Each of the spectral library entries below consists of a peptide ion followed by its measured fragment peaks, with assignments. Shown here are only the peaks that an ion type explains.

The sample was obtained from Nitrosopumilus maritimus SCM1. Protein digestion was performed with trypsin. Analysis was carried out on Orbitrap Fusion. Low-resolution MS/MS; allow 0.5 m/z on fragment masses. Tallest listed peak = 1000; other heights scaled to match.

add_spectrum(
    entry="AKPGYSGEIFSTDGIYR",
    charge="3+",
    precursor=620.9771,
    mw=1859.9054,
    ms2={
    175.11: (179, "y1+"),
    183.13: (200, "b2-NH3+"),
    200.13: (543, "b2+"),
    338.19: (155, "y2+"),
    508.35: (881, "y4+"),
    509.33: (232, "y4+ 13C"),
    605.33: (575, "y5-H2O+"),
    623.35: (572, "y5+"),
    624.42: (180, "y5+ 13C"),
    724.38: (653, "y6+"),
    725.39: (198, "y6+ 13C"),
    790.44: (413, "b8+"),
    791.42: (162, "b8+ 13C"),
    811.44: (1000, "y7+"),
    812.44: (394, "y7+ 13C"),
    903.50: (600, "b9+"),
    904.48: (210, "b9+ 13C"),
    958.48: (490, "y8+"),
    959.52: (256, "y8+ 13C")
}
)
Estimated confidence: very high, 99%

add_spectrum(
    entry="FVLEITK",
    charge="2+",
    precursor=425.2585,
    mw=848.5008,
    ms2={
    129.18: (142, "y1-H2O+"),
    147.21: (156, "y1+"),
    219.25: (1000, "a2+"),
    230.25: (86, "y2-H2O+"),
    247.19: (221, "b2+"),
    248.23: (495, "y2+"),
    342.27: (104, "b3-H2O+"),
    361.31: (311, "y3+"),
    362.32: (50, "y3+ 13C"),
    490.34: (166, "y4+"),
    491.28: (44, "y4+ 13C"),
    603.44: (948, "y5+"),
    604.44: (296, "y5+ 13C"),
    702.51: (208, "y6+"),
    703.48: (90, "b6+")
}
)
Estimated confidence: very high, 99%